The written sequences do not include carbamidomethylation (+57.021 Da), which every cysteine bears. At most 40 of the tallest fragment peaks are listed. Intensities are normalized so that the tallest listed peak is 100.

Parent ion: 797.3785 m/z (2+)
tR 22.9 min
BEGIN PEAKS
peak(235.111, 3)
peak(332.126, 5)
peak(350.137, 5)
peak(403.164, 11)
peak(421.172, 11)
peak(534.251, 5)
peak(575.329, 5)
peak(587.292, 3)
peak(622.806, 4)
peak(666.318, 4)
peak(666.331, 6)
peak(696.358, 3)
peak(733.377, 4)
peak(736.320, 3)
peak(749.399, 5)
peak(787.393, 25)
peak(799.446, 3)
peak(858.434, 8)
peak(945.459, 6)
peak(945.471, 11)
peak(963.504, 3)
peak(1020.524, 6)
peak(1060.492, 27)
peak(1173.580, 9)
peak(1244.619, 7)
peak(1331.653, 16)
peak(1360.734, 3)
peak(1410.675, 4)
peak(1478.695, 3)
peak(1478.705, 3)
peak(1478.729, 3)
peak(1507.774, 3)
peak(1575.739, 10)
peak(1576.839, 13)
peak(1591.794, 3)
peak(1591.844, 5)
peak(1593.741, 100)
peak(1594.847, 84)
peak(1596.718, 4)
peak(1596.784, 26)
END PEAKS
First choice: DFSAIDSAPEEKER (99%)
Mods: none | Share of listed intensity explained: 56% | Bonds covered: 8 of 13 | Protein match: Elongation factor Tu (tuf, A0A3M7TJ53) | Protein positions: 46-59 | Measured neutral mass: 1592.742 Da
Assigned peaks: precursor at 1593.74, y9 at 1060.49, y6 at 787.39, y12 at 1331.65, b4-18 at 403.16, b4 at 421.17, y10 at 1173.58, y7 at 858.43, y11 at 1244.62, y12^2 at 666.33, y8 at 945.46, b3-18 at 332.13, b5 at 534.25, b3 at 350.14, y11^2 at 622.81, b7 at 736.32, y13 at 1478.71, a2 at 235.11, y10^2 at 587.29

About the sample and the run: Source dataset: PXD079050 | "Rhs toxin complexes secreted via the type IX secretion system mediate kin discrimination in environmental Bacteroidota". The sample was obtained from Chryseobacterium nematophagum. Experimental condition: material: culture supernatant (secreted proteins); time: overnight culture; extract: TCA precipitation. Digested with trypsin. Instrument for these spectra: timsTOF HT.